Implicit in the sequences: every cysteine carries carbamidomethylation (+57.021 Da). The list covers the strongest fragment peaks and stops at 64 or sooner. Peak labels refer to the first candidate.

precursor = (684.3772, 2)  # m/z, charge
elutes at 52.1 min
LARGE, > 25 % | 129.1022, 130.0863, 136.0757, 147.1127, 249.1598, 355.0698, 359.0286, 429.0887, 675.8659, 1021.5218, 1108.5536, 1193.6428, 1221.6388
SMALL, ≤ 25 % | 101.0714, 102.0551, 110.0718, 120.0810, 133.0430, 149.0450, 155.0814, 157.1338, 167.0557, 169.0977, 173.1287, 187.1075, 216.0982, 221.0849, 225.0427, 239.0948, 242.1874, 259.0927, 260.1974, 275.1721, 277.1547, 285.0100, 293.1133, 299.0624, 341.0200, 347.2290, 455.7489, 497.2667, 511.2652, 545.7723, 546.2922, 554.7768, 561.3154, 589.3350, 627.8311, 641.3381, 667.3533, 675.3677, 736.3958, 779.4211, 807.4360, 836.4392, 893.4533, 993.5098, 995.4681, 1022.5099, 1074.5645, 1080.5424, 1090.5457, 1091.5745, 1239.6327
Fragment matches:
| m/z | ion |
|---|---|
| 101.0714 | Imm-Q |
| 120.0810 | Imm-F |
| 129.1022 | y1-H2O |
| 130.0863 | y1-NH3 |
| 136.0757 | Imm-Y |
| 147.1127 | y1 |
| 216.0982 | QS internal |
| 242.1874 | y2-H2O |
| 249.1598 | a2 |
| 260.1974 | y2 |
| 277.1547 | b2 |
| 347.2290 | y3 |
| 511.2652 | b9^2 |
| 545.7723 | b10-H2O^2 |
| 554.7768 | b10^2 |
| 561.3154 | b4 |
| 589.3350 | y6 |
| 627.8311 | y11^2 |
| 675.3677 | parent-H2O^2 |
| 675.8659 | parent-NH3^2 |
| 736.3958 | y7 |
| 779.4211 | b6 |
| 807.4360 | y8 |
| 836.4392 | b7 |
| 893.4533 | b8 |
| 1021.5218 | b9 |
| 1074.5645 | y10-NH3 |
| 1090.5457 | b10-H2O |
| 1108.5536 | b10 |
| 1193.6428 | a11 |
| 1221.6388 | b11 |
Best match: IYQRAFGGQSLK (secure, 99%)
Modified residues: none
Chemical formula: C62H98N18O17
Theoretical neutral mass: 1366.7357 Da
Mass error: +3.0 ppm
Intensity explained: 55%
Bond coverage: 10 of 11
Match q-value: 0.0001
Protein: Succinate dehydrogenase [ubiquinone] flavoprotein subunit, mitochondrial (SDHA, P31040)
Position in protein: 168-179
Protein's organism: Homo sapiens
Observed mass: 1366.740 Da

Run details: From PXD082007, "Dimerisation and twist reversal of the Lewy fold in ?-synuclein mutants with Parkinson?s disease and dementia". In terms of species, the sample is from Homo sapiens. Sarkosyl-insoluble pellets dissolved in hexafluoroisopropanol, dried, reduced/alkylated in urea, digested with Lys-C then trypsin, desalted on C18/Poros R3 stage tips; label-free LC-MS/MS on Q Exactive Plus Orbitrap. The sample: material: brain; extract: sarkosyl-insoluble fraction; method: label-free LC-MS/MS, Q Exactive Plus. The digest was prepared with trypsin. These are HCD spectra.